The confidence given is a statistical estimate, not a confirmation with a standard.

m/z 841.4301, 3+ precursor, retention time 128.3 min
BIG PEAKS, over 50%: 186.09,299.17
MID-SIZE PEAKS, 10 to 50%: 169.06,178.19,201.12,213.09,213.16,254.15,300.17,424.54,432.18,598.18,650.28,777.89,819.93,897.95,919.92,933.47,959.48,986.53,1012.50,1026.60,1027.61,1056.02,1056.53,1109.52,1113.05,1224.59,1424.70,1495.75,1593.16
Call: GQILSSAADIAATVQHTMAC(cam)HLVK
Match probability: 90%
Elemental formula: C107H180N32O34S2 | Calculated mass: 2521.2781 Da | Mass error: -3.8 ppm
Identified fragments: 169.06 -> b2-NH3; 186.09 -> b2; 201.12 -> internal-LS; 213.16 -> internal-LV; 299.17 -> b3; 897.95 -> y16^2; 933.47 -> y17^2; 959.48 -> y8; 1012.50 -> y19^2; 1056.02 -> y20^2; 1056.53 -> y20^2 M+1; 1224.59 -> y10; 1424.70 -> y12; 1495.75 -> y13

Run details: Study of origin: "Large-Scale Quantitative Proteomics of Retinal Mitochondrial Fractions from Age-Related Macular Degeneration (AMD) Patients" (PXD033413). Sampled organism(s): Homo sapiens. The sample: material: retinal pigment epithelium, organelle-enriched fraction; clinical group: no AMD (Minnesota Grading System stage 1). Digestion was done with trypsin. Instrument = Orbitrap Fusion Lumos.